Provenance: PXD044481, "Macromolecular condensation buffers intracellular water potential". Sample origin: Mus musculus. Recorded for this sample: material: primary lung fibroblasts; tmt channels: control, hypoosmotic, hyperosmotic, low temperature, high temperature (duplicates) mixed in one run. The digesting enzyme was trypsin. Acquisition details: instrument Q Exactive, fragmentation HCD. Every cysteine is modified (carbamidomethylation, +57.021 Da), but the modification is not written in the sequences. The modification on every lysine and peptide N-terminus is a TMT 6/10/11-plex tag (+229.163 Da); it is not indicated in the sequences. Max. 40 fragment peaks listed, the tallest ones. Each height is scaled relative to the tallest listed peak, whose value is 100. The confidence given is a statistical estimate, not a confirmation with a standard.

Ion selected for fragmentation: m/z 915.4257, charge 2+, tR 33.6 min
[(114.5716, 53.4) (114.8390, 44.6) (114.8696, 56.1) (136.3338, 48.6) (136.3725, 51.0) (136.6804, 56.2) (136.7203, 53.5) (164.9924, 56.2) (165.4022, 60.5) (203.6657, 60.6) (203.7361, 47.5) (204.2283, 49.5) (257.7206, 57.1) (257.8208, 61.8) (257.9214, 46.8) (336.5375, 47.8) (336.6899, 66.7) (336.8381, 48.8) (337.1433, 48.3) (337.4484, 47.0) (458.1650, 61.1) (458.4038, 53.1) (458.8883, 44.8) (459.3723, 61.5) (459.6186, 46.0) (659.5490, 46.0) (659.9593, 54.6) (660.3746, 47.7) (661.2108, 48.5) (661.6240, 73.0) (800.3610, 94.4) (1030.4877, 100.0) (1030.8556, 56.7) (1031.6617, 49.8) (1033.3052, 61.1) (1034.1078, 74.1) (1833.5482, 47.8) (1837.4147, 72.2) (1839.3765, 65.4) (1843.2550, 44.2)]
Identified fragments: 1030.4877 y10, 800.3610 b6
Rank 1: DEGPGDPSQEAGTQGR
Confidence: tentative
Precursor neutral mass: 1828.837 Da